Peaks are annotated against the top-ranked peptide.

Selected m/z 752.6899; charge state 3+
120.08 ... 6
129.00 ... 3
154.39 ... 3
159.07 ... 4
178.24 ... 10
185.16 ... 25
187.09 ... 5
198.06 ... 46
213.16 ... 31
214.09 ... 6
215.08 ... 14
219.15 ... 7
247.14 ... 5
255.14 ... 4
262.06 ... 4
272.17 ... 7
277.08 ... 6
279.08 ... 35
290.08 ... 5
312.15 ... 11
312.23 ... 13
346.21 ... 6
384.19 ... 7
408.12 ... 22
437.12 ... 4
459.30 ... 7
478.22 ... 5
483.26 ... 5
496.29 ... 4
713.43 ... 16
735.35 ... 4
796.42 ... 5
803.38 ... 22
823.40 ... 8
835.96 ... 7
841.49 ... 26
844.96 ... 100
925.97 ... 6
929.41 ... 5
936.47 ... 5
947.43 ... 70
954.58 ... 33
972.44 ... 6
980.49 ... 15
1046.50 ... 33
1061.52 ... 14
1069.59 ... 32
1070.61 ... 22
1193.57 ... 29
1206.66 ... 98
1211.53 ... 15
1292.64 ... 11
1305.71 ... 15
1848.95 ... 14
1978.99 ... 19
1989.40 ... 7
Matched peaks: 272.17 [y_2], 713.43 [y_6], 841.49 [y_7], 954.58 [y_8], 1069.59 [y_9], 1206.66 [y_10], 1305.71 [y_11], 796.42 [y_15(2+)], 844.96 [y_16(2+)], 1848.95 [y_17], 279.08 [b_2], 408.12 [b_3], 255.14 [y_2-17], 496.29 [y_4-17], 835.96 [y_16-18(2+)], 980.49 [y_18-18(2+)], 215.08 [b_2-64], 277.08 [internal M(+15.99)E], 384.19 [internal PGSAA], 437.12 [internal M(+15.99)EC(+57.02)], 483.26 [internal PGSAAV]
Top candidate: MM(+15.99)EC(+57.02)PGSAAVHDIQLSQLPR (75%); else M(+15.99)MEC(+57.02)PGSAAVHDIQLSQLPR (20%)
Source protein: Protein arginine N-methyltransferase (LOC113498157, A0A7E5VZY1); Position in protein: 238-257; Taxon: Trichoplusia ni; Neutral mass: 2255.048 Da

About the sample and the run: Organisms in this study: Spodoptera frugiperda and Trichoplusia ni. Experimental condition: strain: High Five; material: cells; extract: tryptic peptides, high pH reversed-phase prefractionated; method: MaxQuant Andromeda peak list, HCD FTMS. Protease used: trypsin. Charge deconvolution was applied to those fragments whose charge was readable.